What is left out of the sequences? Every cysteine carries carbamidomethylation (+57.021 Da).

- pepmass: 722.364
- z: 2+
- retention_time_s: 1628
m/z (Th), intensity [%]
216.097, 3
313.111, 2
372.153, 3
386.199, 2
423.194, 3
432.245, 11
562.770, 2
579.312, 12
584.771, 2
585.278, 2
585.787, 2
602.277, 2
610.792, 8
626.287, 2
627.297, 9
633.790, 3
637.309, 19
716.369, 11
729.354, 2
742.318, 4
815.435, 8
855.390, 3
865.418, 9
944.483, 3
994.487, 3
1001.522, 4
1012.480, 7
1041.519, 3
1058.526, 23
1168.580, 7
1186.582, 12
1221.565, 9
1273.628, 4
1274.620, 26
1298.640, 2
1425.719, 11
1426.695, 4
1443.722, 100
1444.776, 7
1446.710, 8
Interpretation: GLSQGGEVHFN[Deamidated]GIK
ID confidence: 0.85
Not ruled out: other - 0.15
Mods: deamidation on N11; Chemical formula: C63H98N18O21; Monoisotopic mass: 1442.7154 Da; Explained intensity: 66%; Source protein: ABC membrane transporter, periplasmic component (CCNA_02405, A0A0H3C9P7); Protein's organism: Caulobacter vibrioides
Assignments: 372.153 [int. QGGE] | 386.199 [b4] | 423.194 [int. GEVH] | 432.245 [y4] | 579.312 [y5] | 585.278 [y11-NH3(2+)] | 637.309 [y12(2+)] | 716.369 [y6] | 815.435 [y7] | 865.418 [b9] | 944.483 [y8] | 1012.480 [b10] | 1058.526 [y10] | 1168.580 [y11-H2O] | 1186.582 [y11] | 1273.628 [y12] | 1443.722 [parent]

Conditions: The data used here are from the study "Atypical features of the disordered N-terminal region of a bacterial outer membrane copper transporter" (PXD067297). Source species: Caulobacter vibrioides NA1000. The sample: strain: NA1000; medium: PYE. Digest: trypsin. Analysis was carried out on timsTOF Pro.